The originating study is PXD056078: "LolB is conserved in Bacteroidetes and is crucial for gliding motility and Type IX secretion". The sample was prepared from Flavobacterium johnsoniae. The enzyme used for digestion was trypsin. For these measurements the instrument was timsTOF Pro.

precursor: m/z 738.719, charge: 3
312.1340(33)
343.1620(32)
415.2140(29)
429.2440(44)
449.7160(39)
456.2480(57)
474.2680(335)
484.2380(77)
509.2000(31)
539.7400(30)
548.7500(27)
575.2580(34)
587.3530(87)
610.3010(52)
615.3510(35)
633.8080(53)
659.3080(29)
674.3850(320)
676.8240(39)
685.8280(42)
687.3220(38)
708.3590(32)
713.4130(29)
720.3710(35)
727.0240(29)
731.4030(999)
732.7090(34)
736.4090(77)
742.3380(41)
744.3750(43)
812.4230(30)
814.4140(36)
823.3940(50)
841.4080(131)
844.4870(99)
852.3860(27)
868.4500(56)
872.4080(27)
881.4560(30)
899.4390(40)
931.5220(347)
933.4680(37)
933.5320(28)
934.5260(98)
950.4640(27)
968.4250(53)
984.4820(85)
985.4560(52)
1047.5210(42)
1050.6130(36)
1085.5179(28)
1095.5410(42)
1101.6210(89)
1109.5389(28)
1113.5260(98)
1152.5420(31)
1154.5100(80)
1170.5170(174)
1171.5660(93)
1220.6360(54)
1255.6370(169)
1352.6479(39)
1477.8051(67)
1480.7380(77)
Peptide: PESGLGSNVGSQGLSIGSLPTTR (confidence 99%)
Mods: none | Elemental formula: C92H156N28O35 | Cleavages seen: 12 of 22 | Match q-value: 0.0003 | Protein: SusC-like TonB-dependent receptor (Fjoh_0403, A5FMY7) | Cleavage: one end was not made by the enzyme | Residues whose order the peaks leave open: P1-L5, G6-N8, G10-S11, P20-R23
Peaks accounted for: 474.2680 y(4), 587.3530 y(5), 674.3850 y(6), 731.4030 y(7), 844.4870 y(8), 931.5220 y(9), 1101.6210 y(11), 615.3510 y(12)²⁺, 484.2380 b(5), 742.3380 b(8), 841.4080 b(9), 985.4560 b(11), 1113.5260 b(12), 1170.5170 b(13), 456.2480 y(4)-H2O, 823.3940 b(9)-H2O, 968.4250 b(11)-NH3, 1152.5420 b(13)-H2O, 1352.6479 b(15)-H2O, 1085.5179 a(12), 732.7090 precursor-H2O³⁺